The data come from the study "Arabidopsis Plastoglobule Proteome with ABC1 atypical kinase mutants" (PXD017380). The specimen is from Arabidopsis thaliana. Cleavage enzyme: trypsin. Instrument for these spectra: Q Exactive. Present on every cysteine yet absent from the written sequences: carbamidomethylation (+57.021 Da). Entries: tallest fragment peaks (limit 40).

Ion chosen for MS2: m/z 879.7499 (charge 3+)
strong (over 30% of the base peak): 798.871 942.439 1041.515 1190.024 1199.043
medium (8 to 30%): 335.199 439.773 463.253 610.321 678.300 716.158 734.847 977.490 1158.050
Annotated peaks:
  335.199 y3
  463.253 y4
  610.321 y5
  734.847 b13(2+)
  798.871 b14(2+)
  942.439 y8
  1041.515 y9
  1190.024 y21-17(2+)
Proposed sequence: LQSQISSHTEENNQVNAM[Oxidation]FQSTK
Posterior probability: 90%
PTMs: oxidation on M18; Theoretical neutral mass: 2636.2137 Da; Backbone bonds with an ion: 6 of 22; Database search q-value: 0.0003; Order not shown by the fragments: L1-N13, N16-M18, S21-K23